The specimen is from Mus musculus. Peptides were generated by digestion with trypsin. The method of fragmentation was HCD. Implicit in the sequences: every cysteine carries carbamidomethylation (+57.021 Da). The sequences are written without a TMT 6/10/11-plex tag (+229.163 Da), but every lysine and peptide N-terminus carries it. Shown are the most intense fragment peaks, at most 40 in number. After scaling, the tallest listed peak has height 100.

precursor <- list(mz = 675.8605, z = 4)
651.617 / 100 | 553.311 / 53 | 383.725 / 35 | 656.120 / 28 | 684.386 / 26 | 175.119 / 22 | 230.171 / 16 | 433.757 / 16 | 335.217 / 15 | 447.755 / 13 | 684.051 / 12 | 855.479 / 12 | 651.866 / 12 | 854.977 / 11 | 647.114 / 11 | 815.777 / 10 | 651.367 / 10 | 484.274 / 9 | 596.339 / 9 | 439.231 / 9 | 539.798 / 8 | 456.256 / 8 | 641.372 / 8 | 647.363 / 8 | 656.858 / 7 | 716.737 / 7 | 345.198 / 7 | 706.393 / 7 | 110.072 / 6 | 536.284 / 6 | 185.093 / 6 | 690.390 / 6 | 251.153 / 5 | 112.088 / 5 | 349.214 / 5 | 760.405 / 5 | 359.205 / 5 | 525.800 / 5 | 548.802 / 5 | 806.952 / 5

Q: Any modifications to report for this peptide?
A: Yes: phosphorylation on S5.

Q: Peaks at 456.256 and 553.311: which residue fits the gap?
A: The observed gap, 97.055, agrees with the residue mass of proline (P), 97.053.

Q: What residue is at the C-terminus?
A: R = arginine.

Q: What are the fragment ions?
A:
112.09: R-NH3 immonium
175.12: y1
185.09: int PS
230.17: cleaved tag
251.15: b2^2
345.20: b1
349.21: b4^2
359.21: y3
383.73: b5-H3PO4^2
439.23: y4-NH3
447.76: b6-H3PO4^2
456.26: y4
484.27: b2-NH3
536.28: y5-NH3
539.80: b8-H3PO4^2
553.31: y5
596.34: b9-H3PO4^2
651.37: precursor-H3PO4^4
656.86: y10^2
706.39: y11^2
854.98: y14^2
855.48: y14^2 13C

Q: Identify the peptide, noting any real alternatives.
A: DRPVS(ph)QPSLVGSKEEPPPSR, 99%